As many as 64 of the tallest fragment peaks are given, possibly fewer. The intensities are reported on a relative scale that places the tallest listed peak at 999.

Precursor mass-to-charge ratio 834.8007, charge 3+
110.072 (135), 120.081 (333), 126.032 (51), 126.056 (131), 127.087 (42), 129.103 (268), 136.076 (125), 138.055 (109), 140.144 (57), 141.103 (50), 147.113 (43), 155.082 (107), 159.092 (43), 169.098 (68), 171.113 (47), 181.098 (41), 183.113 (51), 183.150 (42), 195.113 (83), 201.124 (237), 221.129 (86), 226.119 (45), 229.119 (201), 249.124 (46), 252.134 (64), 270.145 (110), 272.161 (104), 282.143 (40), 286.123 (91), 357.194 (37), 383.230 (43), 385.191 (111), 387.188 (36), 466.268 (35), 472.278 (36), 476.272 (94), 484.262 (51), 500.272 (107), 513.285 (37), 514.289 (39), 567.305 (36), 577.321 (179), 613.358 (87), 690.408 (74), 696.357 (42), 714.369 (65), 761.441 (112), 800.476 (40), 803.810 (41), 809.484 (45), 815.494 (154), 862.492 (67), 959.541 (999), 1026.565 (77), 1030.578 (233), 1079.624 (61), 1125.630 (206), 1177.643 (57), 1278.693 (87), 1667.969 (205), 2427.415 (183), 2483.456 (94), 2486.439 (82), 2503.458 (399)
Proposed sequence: VETGILKPGMVVTFAPTAITTEVK
Conf.: very high
Lower-ranked matches: none close
Modifications: none
Formula: C114H192N26O34S
Monoisotopic mass: 2501.3815 Da
Mass error: -0.5 ppm
Share of listed intensity explained: 64%
From protein: Elongation factor 1-alpha (A0A913XGE3)
Matched peaks:
imm. F	120.081
internal-PG-CO	127.087
y1-H2O+	129.103
internal-AP-CO	141.103
y1+	147.113
internal-PG	155.082
internal-AP	169.098
internal-GI	171.113
a2+	201.124
internal-TF-CO	221.129
b2+	229.119
internal-TF	249.124
internal-APT-H2O	252.134
internal-APT	270.145
internal-TGI	272.161
internal-PGM	286.123
internal-PTAI	383.230
internal-PGMV	385.191
b4+	387.188
a5+	472.278
y4+	476.272
internal-PGMVV	484.262
b5+	500.272
y5+	577.321
b6+	613.358
y6+	690.408
y7+	761.441
y8+	862.492
y9+	959.541
b10+	1026.565
y10+	1030.578
b11+	1125.630
y11+	1177.643
y12+	1278.693

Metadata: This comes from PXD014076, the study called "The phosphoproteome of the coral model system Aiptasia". This sample is of Exaiptasia diaphana origin. Sample details: material: whole anemones; extract: TiO2 phosphopeptide enrichment after high pH fractionation. Digestion enzyme: trypsin. Processing: isotope clusters collapsed and converted to charge 1; other peaks left as measured.